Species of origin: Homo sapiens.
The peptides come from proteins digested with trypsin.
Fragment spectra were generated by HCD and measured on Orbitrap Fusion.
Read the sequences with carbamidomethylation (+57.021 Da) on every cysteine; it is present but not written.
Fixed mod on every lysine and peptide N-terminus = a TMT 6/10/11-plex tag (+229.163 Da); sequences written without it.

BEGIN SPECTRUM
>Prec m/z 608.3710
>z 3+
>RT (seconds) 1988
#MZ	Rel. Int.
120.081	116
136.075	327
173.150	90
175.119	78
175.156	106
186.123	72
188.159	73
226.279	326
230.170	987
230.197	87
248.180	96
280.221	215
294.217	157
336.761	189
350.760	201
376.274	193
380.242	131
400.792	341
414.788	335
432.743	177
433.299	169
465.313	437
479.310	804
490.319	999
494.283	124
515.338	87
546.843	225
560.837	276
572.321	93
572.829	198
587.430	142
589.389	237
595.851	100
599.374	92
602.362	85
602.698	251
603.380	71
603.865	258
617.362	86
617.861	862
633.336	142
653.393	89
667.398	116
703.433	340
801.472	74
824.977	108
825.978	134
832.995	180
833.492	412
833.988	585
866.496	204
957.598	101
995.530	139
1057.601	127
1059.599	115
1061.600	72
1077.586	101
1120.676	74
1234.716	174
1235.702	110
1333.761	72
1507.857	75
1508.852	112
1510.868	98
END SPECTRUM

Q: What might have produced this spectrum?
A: KLQEYNVGGK [99%]

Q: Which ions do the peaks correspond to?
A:
| m/z | ion |
|---|---|
| 490.319 | y3 |
| 230.170 | tag ion |
| 617.861 | b6 2+ |
| 479.310 | b4 2+ |
| 703.433 | y5 |
| 414.788 | b3 2+ |
| 136.075 | immonium Y |
| 560.837 | b5 2+ |
| 602.698 | precursor-NH3 3+ |
| 589.389 | y4 |
| 866.496 | y6 |
| 350.760 | b2 2+ |
| 376.274 | y1 |
| 1234.716 | b6 |
| 433.299 | y2 |
| 294.217 | b1 2+ |
| 587.430 | b1 |
| 995.530 | y7 |
| 667.398 | b7 2+ |
| 957.598 | b4 |
| 602.362 | precursor-H2O 3+ |
| 1120.676 | b5 |

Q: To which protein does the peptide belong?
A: Large proline-rich protein BAG6 (BAG6, P46379), residues 71 to 80.

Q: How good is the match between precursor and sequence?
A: Since the calculated m/z is 608.3713, the error works out to -0.5 ppm.

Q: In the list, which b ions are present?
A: b1, b2, b3, b4, b5, b6 and b7.

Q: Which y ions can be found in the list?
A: y1, y2, y3, y4, y5, y6 and y7.